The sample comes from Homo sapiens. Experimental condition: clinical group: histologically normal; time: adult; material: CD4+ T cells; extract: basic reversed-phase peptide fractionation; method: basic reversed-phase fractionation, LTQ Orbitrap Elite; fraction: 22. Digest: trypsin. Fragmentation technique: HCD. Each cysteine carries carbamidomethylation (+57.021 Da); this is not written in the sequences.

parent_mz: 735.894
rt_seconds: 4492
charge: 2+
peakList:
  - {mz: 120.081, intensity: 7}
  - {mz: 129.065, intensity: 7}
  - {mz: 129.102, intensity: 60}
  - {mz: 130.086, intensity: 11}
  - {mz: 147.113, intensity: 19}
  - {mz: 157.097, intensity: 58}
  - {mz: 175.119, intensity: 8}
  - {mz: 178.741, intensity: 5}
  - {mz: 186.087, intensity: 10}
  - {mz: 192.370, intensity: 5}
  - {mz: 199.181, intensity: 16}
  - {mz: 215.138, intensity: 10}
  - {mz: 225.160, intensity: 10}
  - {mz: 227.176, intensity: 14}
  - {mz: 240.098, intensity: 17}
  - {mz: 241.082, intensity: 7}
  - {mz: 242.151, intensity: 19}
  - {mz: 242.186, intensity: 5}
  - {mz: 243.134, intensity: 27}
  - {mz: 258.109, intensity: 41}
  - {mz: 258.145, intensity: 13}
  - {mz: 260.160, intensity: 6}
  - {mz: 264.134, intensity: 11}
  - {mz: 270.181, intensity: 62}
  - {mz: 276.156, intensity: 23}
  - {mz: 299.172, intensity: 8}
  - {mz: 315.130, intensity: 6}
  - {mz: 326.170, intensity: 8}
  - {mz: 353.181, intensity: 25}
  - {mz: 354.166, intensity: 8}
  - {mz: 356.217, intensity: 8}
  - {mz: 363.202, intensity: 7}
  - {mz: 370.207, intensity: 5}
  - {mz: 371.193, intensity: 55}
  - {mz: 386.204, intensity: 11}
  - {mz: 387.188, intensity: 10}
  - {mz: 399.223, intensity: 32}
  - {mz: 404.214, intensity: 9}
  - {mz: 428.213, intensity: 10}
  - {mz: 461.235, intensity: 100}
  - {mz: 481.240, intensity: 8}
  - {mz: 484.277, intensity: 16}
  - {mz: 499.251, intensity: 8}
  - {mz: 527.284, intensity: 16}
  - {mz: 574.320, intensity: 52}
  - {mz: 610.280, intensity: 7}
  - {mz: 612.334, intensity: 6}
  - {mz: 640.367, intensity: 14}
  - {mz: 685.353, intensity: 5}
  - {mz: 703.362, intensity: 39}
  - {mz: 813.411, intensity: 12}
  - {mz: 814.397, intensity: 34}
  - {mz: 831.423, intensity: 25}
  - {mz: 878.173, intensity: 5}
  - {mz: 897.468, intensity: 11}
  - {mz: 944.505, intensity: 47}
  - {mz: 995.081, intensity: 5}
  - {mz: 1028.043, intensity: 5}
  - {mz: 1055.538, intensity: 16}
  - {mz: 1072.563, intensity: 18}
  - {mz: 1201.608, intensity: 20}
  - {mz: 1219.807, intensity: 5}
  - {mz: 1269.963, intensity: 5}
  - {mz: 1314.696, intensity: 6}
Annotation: 147.113: y1, 276.156: y2, 404.214: y3, 461.235: y4, 574.320: y5, 703.362: y6, 831.423: y7, 944.505: y8, 1072.563: y9, 1201.608: y10, 1314.696: y11, 157.097: b1, 270.181: b2, 399.223: b3, 527.284: b4, 640.367: b5, 897.468: b7, 130.086: y1-NH3, 258.145: y2-H2O, 386.204: y3-H2O, 387.188: y3-NH3, 685.353: y6-H2O, 813.411: y7-H2O, 814.397: y7-NH3, 1055.538: y9-NH3, 129.102: a1, 242.186: a2, 186.087: int(GQ), 215.138: int(LE-CO), 240.098: int(EQ-H2O), 242.151: int(QL), 243.134: int(LE), 258.109: int(EQ), 299.172: int(IGQ), 315.130: int(GQE), 353.181: int(LEQ-H2O), 370.207: int(QLQ), 371.193: int(LEQ), 428.213: int(QEIG), 484.277: int(LEQL), 499.251: int(EQLQ)
Sequence: (carb)-LLEQLQEIGQEK [secure]
PTMs: carbamylation on the N-terminus | Molecular formula: C63H107N17O23 | Theoretical neutral mass: 1469.7726 Da | Intensity explained: 85% | Cleavages seen: 11 of 11 | Observed mass: 1469.773 Da | Stretches of unproven order: none